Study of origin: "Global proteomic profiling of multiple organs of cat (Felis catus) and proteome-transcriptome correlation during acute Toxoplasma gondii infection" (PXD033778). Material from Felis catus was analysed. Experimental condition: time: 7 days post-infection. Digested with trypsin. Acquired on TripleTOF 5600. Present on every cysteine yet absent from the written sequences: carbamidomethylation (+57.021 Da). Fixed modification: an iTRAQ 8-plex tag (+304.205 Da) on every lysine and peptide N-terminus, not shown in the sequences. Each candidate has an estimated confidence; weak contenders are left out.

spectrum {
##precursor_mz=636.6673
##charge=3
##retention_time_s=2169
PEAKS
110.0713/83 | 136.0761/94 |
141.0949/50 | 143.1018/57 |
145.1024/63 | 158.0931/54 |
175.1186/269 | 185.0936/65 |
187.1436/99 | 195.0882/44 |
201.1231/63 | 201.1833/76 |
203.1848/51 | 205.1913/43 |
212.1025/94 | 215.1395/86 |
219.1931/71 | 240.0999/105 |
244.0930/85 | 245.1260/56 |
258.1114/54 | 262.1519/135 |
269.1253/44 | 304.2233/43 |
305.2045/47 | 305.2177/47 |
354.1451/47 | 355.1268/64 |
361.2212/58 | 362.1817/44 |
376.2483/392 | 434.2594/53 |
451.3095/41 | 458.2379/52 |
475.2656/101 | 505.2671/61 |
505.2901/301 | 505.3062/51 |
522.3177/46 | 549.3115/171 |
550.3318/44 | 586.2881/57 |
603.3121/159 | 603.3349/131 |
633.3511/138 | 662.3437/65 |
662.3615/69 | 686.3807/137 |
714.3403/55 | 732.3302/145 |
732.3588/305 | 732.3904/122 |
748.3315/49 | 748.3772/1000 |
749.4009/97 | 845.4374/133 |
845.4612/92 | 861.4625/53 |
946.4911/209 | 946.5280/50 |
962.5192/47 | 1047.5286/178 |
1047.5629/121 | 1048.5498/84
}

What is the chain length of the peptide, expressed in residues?
Residues: 14.

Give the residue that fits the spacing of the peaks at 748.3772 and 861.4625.
Observed 113.0853, residue mass 113.0841, matched to leucine or isoleucine (L/I).

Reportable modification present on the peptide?
No, there is none to report.

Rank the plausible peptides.
AEQDITTLEQNVSR
Assignment confidence: 99%

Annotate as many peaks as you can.
748.3772 → b_4
376.2483 → b_1
732.3588 → y_6
505.2901 → b_2
175.1186 → y_1
946.4911 → y_8
1047.5286 → y_9
603.3121 → y_5
633.3511 → b_3
262.1519 → y_2
845.4374 → y_7
475.2656 → y_4
187.1436 → int(IT-CO)
215.1395 → int(IT)
244.0930 → int(QD)
361.2212 → y_3
586.2881 → y_5-NH3
245.1260 → y_2-NH3
714.3403 → y_6-H2O
158.0931 → y_1-NH3
861.4625 → b_5
458.2379 → y_4-NH3
962.5192 → b_6

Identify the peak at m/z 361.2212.
m/z 361.2212 is y_3: the last 3 residues (VSR), charge 1+.